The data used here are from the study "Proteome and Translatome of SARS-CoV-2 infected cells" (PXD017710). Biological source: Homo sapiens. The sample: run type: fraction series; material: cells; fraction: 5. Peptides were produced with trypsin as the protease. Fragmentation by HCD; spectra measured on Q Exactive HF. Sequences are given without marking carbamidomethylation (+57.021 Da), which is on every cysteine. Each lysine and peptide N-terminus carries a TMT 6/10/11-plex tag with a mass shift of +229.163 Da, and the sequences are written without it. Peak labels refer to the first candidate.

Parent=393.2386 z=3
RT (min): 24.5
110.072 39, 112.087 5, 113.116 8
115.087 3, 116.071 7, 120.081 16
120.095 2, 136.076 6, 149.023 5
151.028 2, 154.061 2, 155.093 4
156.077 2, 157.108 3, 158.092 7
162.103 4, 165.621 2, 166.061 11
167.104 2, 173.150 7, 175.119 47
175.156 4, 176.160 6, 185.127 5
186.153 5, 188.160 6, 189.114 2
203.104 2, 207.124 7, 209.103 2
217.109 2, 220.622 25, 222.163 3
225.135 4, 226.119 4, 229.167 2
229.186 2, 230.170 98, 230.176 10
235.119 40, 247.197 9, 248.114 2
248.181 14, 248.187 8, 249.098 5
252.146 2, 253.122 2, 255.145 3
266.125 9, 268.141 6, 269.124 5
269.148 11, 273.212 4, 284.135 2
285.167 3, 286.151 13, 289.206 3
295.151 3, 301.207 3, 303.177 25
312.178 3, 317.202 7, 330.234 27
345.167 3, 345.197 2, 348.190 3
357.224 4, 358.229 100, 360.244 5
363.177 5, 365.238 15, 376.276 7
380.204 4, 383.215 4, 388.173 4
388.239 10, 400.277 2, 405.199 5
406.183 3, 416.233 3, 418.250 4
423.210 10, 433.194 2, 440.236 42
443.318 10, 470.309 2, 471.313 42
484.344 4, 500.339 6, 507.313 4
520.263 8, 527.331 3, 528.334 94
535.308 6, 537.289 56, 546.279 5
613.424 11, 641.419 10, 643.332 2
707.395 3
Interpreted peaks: {"175.119": "y1", "303.177": "y2", "440.236": "y3", "220.622": "y3++", "537.289": "y4", "269.148": "y4++", "707.395": "y6", "358.229": "b1", "471.313": "b2", "528.334": "b3", "641.419": "b4", "157.108": "y1-H2O", "158.092": "y1-NH3", "285.167": "y2-H2O", "286.151": "y2-NH3", "423.210": "y3-NH3", "520.263": "y4-NH3", "330.234": "a1", "443.318": "a2", "500.339": "a3", "613.424": "a4", "207.124": "PH-CO internal", "235.119": "PH internal", "266.125": "HQ internal", "363.177": "PHQ internal", "110.072": "imm H", "112.087": "imm R-NH3", "230.170": "whole tag"}
Assignment: QLGLPHQR
ID confidence: 0.99
Mods: only the fixed ones; Elemental formula: C49[13C]4H89N16[15N]O13; Mass error: +0.8 ppm; Matched intensity: 70%; Bond coverage: 7 of 7; From protein: Probable ATP-dependent RNA helicase DDX27 (DDX27, Q96GQ7); Neutral mass: 1176.694 Da; Order taken from the database: none